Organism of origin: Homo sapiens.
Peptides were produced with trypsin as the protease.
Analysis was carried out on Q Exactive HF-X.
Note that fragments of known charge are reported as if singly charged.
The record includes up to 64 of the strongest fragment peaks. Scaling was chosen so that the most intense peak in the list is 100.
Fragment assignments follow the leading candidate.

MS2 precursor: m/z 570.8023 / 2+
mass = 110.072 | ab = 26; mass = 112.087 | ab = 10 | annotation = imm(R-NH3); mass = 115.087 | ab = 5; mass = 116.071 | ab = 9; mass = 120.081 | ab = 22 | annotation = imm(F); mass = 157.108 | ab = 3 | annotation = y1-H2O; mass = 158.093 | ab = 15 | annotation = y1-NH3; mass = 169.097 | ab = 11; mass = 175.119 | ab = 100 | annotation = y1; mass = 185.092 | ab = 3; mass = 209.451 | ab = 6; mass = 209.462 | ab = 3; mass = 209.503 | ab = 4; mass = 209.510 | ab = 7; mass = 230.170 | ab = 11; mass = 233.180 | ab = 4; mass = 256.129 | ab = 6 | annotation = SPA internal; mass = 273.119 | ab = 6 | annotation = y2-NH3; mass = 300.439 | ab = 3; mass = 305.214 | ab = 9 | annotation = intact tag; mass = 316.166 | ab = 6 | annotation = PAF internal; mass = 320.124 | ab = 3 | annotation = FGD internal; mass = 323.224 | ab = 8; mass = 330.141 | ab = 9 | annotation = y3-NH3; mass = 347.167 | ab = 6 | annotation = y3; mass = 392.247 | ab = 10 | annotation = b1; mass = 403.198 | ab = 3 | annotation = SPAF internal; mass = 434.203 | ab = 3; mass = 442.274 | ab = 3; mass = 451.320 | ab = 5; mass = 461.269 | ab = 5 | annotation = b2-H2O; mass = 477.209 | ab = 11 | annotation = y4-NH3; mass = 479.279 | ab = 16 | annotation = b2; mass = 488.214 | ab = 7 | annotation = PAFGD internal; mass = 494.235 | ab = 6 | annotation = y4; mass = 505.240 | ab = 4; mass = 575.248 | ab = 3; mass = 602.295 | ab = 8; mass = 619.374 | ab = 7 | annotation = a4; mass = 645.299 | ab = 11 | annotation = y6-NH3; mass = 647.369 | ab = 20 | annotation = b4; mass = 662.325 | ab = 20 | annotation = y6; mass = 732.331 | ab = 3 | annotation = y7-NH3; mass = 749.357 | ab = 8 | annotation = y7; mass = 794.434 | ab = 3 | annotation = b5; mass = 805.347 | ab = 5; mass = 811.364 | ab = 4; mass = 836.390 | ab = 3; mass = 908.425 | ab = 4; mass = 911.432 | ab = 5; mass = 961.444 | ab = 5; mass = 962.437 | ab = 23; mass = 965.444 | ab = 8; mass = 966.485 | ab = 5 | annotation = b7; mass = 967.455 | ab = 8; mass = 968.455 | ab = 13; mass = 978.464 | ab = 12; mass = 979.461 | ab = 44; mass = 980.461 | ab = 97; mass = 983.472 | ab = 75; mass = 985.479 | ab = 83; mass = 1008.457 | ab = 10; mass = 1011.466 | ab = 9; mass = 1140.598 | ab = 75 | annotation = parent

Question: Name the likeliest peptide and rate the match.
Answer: (tmtpro)-SSPAFGDR
Match probability: 0.98

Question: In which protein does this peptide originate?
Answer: Delta-aminolevulinic acid dehydratase (ALAD, P13716), residues 214 to 221.

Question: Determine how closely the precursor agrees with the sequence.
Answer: Theory gives m/z 570.8021; the error is then +0.4 ppm.